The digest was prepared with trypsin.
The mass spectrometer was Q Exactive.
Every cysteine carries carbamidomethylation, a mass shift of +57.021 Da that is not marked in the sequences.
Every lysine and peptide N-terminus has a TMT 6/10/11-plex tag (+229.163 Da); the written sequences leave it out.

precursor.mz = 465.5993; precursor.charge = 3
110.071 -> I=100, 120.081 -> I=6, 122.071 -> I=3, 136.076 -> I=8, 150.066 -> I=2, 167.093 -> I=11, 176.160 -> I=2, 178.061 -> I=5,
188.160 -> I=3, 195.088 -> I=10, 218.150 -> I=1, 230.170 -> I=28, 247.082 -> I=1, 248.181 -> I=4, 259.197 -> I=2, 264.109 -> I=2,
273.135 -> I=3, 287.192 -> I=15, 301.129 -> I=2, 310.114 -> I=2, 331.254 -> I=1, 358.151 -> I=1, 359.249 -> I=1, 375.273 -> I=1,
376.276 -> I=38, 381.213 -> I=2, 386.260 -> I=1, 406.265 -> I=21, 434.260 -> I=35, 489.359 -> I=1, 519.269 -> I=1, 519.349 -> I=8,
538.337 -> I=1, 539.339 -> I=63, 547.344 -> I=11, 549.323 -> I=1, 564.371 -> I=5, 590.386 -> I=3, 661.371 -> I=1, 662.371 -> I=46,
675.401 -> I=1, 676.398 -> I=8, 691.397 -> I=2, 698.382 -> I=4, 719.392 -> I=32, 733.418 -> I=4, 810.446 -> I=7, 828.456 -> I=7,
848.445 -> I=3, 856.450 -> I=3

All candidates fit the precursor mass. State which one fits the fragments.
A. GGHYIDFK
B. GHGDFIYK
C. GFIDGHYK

C, i.e. GFIDGHYK. Count the b and y ions that match: 2 for A, 4 for B and 11 for C.

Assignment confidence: near certain, 99%
Peak annotations: [(110.071, "imm(H)"), (539.339, "y2"), (662.371, "b4"), (376.276, "y1"), (434.260, "b2"), (719.392, "b5"), (230.170, "whole tag"), (406.265, "a2"), (287.192, "b1"), (547.344, "b3"), (167.093, "internal-GH-CO"), (195.088, "internal-GH"), (676.398, "y3"), (519.349, "a3"), (136.076, "imm(Y)"), (828.456, "a6"), (120.081, "imm(F)"), (733.418, "y4"), (848.445, "y5"), (273.135, "internal-HY-CO"), (856.450, "b6"), (259.197, "a1"), (691.397, "a5"), (301.129, "internal-HY"), (310.114, "internal-DGH"), (359.249, "y1-NH3"), (358.151, "internal-GHY")]